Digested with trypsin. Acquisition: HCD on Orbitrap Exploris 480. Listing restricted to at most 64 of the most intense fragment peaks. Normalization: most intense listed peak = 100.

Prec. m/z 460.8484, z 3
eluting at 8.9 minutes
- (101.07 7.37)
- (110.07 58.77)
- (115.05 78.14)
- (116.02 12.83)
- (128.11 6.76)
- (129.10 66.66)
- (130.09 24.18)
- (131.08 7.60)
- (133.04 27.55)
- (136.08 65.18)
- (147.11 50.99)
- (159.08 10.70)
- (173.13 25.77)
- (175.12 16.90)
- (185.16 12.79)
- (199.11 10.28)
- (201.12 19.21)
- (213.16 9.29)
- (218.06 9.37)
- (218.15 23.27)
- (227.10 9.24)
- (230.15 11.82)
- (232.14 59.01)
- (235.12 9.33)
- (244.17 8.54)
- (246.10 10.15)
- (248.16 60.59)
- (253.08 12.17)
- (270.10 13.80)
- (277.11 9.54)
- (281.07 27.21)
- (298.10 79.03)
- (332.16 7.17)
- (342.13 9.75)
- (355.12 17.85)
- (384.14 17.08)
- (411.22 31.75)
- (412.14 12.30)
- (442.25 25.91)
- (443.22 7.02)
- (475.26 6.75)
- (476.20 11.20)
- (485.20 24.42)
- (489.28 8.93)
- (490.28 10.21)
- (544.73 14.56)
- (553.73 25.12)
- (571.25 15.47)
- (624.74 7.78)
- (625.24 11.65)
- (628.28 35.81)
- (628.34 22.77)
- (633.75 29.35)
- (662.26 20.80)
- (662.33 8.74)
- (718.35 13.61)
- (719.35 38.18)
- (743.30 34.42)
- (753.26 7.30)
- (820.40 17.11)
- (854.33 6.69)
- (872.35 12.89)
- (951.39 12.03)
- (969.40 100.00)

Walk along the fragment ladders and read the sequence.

Converting the precursor at m/z 460.8484 (3+) to neutral mass gives 1379.523 Da.

We read the y series from the C-terminus, starting from water plus a proton (19.018):
y1 147.11: +128.09 = K
y2 248.16: +101.05 = T
y3 411.22: +163.06 = Y
y4 571.25: +160.03 = C(+57.02)
y5 628.28: +57.03 = G
y6 743.30: +115.02 = D
y7 872.35: +129.05 = E
y8 969.40: +97.05 = P
Whole peptide (MH+) minus the last y ion: 411.13 = unidentified residues

Here is the b series, read from the N-terminus and starting from a proton (1.007):
b ion 115.05: +114.04 = a mass that would fit N, or G + G
b ion 412.14: +297.09 = a gap that could be C(+57.02) + H
b ion 753.26: +341.12 = unidentified residues

Reading, N- to C-terminus: <114.04><297.09>PEDGC[Carbamidomethyl]YTK (unresolved stretches are given as masses).

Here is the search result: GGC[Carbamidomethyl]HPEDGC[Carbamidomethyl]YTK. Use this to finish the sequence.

Gap 114.04 -> GG (114.043)
Gap 297.09 -> C[Carbamidomethyl]H (297.090)
Whole peptide: calculated 1379.523 Da, measured 1379.523.

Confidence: 99%
Fragment matches:
ion	m/z
y1+ +K	147.11
y2+ +T	248.16
y3+ +Y	411.22
y4+ +C[Carbamidomethyl]	571.25
y5+ +G	628.28
y6+ +D	743.30
y7+ +E	872.35
y8+ +P	969.40
y8++	485.20
y9++ +H	553.73
y10++ +C[Carbamidomethyl]	633.75
y11++ +G	662.26
b2+ +GG	115.05
b4+ +C[Carbamidomethyl]H	412.14
b7+ +PED	753.26
y1-H2O+	129.10
y1-NH3+	130.09
y2-H2O+	230.15
y7-H2O+	854.33
y8-H2O+	951.39
y8-H2O++	476.20
y9-H2O++	544.73
y10-H2O++	624.74
y10-NH3++	625.24
a4+	384.14
int. PE-CO	199.11
int. GC[Carbamidomethyl]	218.06
int. PE	227.10
int. HP	235.12
int. C[Carbamidomethyl]H-CO	270.10
int. C[Carbamidomethyl]H	298.10
int. PED	342.13
int. GC[Carbamidomethyl]H	355.12
Imm-H	110.07
Imm-C(cam)	133.04
Imm-Y	136.08